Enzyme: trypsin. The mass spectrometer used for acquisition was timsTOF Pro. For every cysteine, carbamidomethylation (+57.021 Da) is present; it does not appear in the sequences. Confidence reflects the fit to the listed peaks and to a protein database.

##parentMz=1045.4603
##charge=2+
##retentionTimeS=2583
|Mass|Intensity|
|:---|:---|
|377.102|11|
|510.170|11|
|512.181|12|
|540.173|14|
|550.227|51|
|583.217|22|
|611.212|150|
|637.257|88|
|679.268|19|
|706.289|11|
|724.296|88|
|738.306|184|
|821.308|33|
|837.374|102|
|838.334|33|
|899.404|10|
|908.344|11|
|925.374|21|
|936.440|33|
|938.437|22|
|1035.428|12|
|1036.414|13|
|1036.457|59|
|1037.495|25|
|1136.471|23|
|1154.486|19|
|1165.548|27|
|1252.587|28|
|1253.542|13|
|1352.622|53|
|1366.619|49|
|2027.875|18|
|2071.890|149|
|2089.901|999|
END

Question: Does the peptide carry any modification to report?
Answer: Modifications to report: none.

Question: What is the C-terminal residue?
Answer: That is lysine (K).

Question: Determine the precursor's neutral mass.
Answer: 2088.906 Da, which is the difference m/z − 1.00728 multiplied by 2.

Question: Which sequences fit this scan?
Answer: TDCYALNSQTVVTSGCEGK
Certainty: 99%

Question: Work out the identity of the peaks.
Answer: 512.18 [a4], 540.17 [b4], 550.23 [y5], 583.22 [a5], 611.21 [b5], 637.26 [y6], 706.29 [b6-H2O], 724.30 [b6], 738.31 [y7], 821.31 [b7-NH3], 837.37 [y8], 838.33 [b7], 908.34 [b8-NH3], 925.37 [b8], 936.44 [y9], 1035.43 [b9-H2O], 1036.41 [b9-NH3], 1036.46 [prec-H2O 2+], 1037.50 [y10], 1136.47 [b10-H2O], 1154.49 [b10], 1165.55 [y11], 1252.59 [y12], 1253.54 [b11], 1352.62 [b12], 1366.62 [y13], 2089.90 [prec]